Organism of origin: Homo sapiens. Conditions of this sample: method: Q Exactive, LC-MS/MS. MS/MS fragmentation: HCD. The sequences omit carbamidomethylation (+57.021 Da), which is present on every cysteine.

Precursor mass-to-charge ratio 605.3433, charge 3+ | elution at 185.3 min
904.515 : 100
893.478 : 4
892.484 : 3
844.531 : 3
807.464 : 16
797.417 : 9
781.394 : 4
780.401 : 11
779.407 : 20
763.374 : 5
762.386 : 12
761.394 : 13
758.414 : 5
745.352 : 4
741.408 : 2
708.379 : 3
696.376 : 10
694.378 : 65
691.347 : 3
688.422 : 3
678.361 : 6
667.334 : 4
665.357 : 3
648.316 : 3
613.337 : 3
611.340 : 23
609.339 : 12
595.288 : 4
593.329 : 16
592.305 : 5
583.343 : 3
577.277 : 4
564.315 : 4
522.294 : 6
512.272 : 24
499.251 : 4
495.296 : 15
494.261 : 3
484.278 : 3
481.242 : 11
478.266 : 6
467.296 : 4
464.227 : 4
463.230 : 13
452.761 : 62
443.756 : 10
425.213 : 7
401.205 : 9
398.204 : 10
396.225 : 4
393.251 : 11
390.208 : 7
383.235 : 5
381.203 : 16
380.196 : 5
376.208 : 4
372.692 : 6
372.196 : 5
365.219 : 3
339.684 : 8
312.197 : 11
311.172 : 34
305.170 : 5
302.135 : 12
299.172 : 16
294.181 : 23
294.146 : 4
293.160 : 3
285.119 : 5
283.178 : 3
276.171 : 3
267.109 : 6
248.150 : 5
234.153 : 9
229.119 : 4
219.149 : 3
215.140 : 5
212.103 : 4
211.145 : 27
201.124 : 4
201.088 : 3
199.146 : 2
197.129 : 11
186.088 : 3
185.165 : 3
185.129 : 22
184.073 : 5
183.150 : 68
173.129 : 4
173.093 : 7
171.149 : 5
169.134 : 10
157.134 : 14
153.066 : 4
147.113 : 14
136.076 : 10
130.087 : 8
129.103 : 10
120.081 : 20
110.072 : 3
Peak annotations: immonium F at 120.081; y1-H2O at 129.103; y1-NH3 at 130.087; y1 at 147.113; a2 at 157.134; int TA at 173.093; int IP-CO at 183.150; b2 at 185.129; int AN at 186.088; y3++ at 197.129; int AE at 201.088; int EV-CO at 201.124; int IP at 211.145; int NP at 212.103; int TI at 215.140; int EV at 229.119; y2-H2O at 276.171; y2 at 294.181; b3 at 299.172; int TAE at 302.135; int NPV at 311.172; y3 at 393.251; b4 at 396.225; int PVNS at 398.204; int TAEV at 401.205; int NPVN at 425.213; y8-H2O++ at 443.756; y8++ at 452.761; a5 at 467.296; b5-NH3 at 478.266; b5 at 495.296; int PVNST at 499.251; int PITAE at 512.272; y4 at 522.294; b6-NH3 at 592.305; y5 at 593.329; b6 at 609.339; int PITAEV at 611.340; b7-H2O at 678.361; y6 at 694.378; b7 at 696.376; b8-H2O at 779.407; b8 at 797.417; y7 at 807.464; b9-H2O at 892.484; b9-NH3 at 893.478; y8 at 904.515
First choice: IANPVNSTIPITAEVFK 0.99
Chemical formula: C83H136N20O25 | Theoretical neutral mass: 1812.9985 Da | Explained intensity: 73% | Taxon: Homo sapiens | Residues whose order the peaks leave open: I1-A2